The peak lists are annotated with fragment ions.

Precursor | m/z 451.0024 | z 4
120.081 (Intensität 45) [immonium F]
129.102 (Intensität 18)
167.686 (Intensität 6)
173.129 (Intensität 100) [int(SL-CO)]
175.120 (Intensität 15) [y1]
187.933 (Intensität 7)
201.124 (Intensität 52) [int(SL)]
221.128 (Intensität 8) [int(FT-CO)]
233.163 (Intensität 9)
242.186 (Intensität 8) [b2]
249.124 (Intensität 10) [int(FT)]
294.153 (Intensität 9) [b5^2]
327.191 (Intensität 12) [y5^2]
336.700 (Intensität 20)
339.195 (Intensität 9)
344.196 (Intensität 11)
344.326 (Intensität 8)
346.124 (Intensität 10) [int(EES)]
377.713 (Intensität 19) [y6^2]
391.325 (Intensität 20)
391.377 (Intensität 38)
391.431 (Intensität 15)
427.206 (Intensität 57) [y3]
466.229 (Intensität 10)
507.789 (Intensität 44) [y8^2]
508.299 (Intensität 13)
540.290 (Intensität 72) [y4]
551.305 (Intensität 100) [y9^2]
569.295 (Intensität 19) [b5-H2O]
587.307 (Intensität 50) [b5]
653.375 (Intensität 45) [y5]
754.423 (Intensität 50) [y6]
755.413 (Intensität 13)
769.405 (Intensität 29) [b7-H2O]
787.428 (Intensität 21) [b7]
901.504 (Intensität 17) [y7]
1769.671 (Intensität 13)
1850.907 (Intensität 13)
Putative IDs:
* LKEESLSLFTILHDR [0.99]
Mods: none
Calculated mass: 1799.9781 Da
Mass error: +1.3 ppm
Cleavages seen: 10 of 14
From protein: Uncharacterized protein C10orf67, mitochondrial (C10orf67, Q8IYJ2)
Taxon: Homo sapiens

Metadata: In terms of species, the sample is from Homo sapiens. Digestion protease: trypsin. Peptide fragmentation: HCD.